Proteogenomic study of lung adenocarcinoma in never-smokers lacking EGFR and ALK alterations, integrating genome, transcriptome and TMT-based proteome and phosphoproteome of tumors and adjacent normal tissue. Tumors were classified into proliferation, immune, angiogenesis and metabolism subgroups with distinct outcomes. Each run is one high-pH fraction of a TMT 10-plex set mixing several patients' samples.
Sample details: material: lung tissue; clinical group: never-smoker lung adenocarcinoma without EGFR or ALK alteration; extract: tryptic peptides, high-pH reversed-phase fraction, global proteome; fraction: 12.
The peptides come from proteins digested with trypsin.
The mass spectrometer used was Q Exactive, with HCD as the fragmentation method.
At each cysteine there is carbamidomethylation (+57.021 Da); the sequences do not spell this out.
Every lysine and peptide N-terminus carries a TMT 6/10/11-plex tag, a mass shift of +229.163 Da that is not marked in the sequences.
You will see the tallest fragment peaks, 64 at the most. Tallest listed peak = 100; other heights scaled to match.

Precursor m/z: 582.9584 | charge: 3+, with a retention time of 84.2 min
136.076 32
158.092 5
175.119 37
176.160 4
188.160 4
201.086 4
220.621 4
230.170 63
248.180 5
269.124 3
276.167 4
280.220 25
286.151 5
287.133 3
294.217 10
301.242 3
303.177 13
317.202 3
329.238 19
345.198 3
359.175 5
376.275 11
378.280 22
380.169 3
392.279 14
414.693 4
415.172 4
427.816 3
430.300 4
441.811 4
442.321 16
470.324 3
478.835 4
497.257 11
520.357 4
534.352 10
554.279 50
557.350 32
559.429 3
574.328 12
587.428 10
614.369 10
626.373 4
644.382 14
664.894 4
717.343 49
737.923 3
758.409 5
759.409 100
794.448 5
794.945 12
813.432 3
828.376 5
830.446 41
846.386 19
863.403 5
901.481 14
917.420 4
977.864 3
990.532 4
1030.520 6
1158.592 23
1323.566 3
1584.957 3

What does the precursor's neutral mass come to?
Take the m/z, subtract 1.00728, multiply what remains by 3, and you get 1745.853 Da.

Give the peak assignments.
ion	m/z
imm(Y)	136.08
y1-17	158.09
y1	175.12
int. AE	201.09
y3(2+)	220.62
cleaved tag	230.17
y2-17	286.15
a1	301.24
y2	303.18
b1	329.24
y6(2+)	359.18
int. GGHQ	380.17
y7-18(2+)	414.69
int. YGGH	415.17
b2	442.32
y4	497.26
y5	554.28
b3	557.35
b4-18	626.37
b4	644.38
y6	717.34
b5	759.41
y7-18	828.38
b6	830.45
y7	846.39
b7	901.48
y8	917.42
b8	1030.52

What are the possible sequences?
VLDSDAAEYGGHQR (firm)